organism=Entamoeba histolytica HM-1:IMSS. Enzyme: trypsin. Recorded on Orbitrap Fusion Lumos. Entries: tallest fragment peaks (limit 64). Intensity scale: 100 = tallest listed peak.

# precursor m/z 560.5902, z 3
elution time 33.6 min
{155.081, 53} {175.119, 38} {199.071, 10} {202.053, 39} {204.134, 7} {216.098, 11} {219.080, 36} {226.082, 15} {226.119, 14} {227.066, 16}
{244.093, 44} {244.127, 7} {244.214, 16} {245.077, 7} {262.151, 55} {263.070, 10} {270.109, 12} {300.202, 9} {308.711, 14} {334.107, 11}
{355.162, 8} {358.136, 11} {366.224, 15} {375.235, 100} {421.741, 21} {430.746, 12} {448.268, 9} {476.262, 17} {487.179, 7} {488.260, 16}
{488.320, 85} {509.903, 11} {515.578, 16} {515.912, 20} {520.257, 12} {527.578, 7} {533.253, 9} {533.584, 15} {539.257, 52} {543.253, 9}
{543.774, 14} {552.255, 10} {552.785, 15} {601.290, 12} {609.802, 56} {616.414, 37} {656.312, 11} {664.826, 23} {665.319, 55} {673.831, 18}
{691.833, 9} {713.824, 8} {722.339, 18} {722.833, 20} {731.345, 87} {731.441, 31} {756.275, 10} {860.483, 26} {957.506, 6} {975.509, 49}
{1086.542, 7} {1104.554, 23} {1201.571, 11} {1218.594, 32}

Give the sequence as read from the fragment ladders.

The precursor ion at m/z 560.5902 carries charge 3+, so its neutral mass is 1678.749 Da.

y series, read from the C-terminus, starting from water plus a proton (19.018):
y1 175.119: +156.101 = R
y2 262.151: +87.032 = S
y3 375.235: +113.084 = L/I
y4 488.320: +113.085 = L/I
y5 616.414: +128.094 = K
y6 731.441: +115.027 = D
y7 860.483: +129.042 = E
y8 975.509: +115.026 = D
y9 1104.554: +129.045 = E
y10 1218.594: +114.040 = N
What is left from the last y ion to MH+: 461.16 = a gap, left open

Beginning at a proton (1.007), read the b ions from the N-terminus:
b2 219.080: +218.073 = tentatively A + M(+15.99), or M + S, order unknown
b3 334.107: +115.027 = D

Across the two ladders, b 334.107 to the complement of y 1218.594: 128.06 = Q

Result: {218.073}DQNEDEDKLLSR, incomplete where a mass is shown. I and L are not distinguished.

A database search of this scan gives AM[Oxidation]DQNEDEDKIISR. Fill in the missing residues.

218.073 Da is AM[Oxidation], whose residues add up to 218.073.
Peptide mass: 1678.747 Da (calculated).

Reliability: 0.99
Fragment annotation: 155.081 = b2-CH4SO | 175.119 = y1 | 216.098 = internal DQ-CO | 219.080 = b2 | 227.066 = internal ED-H2O | 244.093 = internal DQ | 244.127 = internal DK | 245.077 = internal ED | 262.151 = y2 | 263.070 = internal M[Oxidation]D | 270.109 = b3-CH4SO | 308.711 = y5++ | 334.107 = b3 | 358.136 = internal DQN | 366.224 = y6++ | 375.235 = y3 | 421.741 = y7-H2O++ | 430.746 = y7++ | 487.179 = internal DQNE | 488.260 = y8++ | 488.320 = y4 | 539.257 = parent-CH4SO+++ | 543.774 = y9-H2O++ | 552.785 = y9++ | 601.290 = y10-NH3++ | 609.802 = y10++ | 616.414 = y5 | 664.826 = y11-H2O++ | 665.319 = y11-NH3++ | 673.831 = y11++ | 722.339 = y12-H2O++ | 722.833 = y12-NH3++ | 731.345 = y12++ | 731.441 = y6 | 756.275 = b7-CH4SO | 860.483 = y7 | 957.506 = y8-H2O | 975.509 = y8 | 1086.542 = y9-H2O | 1104.554 = y9 | 1201.571 = y10-NH3 | 1218.594 = y10